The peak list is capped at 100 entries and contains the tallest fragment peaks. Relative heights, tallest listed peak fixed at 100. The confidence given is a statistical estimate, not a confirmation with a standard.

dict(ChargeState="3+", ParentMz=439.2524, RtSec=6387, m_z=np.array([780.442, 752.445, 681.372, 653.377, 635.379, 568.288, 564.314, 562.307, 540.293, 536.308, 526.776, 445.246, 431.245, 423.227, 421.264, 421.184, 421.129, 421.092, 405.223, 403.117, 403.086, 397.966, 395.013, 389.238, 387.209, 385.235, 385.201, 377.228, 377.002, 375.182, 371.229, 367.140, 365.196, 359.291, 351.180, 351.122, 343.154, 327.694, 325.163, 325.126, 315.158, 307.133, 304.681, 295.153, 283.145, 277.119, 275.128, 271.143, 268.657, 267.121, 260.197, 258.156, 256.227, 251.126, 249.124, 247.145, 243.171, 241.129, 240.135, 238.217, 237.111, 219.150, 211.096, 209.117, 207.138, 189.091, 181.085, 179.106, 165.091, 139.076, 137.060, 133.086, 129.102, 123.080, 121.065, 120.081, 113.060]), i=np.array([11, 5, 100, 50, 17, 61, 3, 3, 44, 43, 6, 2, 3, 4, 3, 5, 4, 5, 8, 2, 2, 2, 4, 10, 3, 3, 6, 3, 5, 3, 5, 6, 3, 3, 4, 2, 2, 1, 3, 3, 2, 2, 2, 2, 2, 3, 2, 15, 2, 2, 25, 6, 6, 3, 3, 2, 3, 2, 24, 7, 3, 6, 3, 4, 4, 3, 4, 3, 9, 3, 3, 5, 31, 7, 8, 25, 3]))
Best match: TRFYLVFEKL
Chance of being right: 0.99
Alternative assignments: none
Explained intensity: 64%; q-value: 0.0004; Observed mass: 1314.735 Da; Stretches of unproven order: T1-R2, K9-L10
Peak labels: Imm-F at 120.081, int VF-CO at 219.150, b2-NH3 at 241.129, y2-NH3 at 243.171, int VF at 247.145, int FE-CO at 249.124, b2 at 258.156, y2 at 260.197, y4++ at 268.657, int FE at 277.119, y3-H2O at 371.229, a3 at 377.228, b3-H2O at 387.209, y3 at 389.238, b3 at 405.223, y4 at 536.308, a4 at 540.293, b4 at 568.288, y5 at 635.379, a5 at 653.377, b5 at 681.372, a6 at 752.445, b6 at 780.442

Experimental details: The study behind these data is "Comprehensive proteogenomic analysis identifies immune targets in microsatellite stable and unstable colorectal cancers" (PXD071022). Species: Homo sapiens. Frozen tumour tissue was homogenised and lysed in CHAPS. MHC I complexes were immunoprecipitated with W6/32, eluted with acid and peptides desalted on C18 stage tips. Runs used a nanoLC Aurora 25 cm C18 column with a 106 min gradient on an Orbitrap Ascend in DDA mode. Conditions of this sample: material: primary tumor tissue (colon); clinical group: colorectal adenocarcinoma; extract: HLA class I peptides (W6/32 immunoprecipitation). Data were acquired on peptides that had not been treated with a protease. Instrument | Orbitrap Ascend.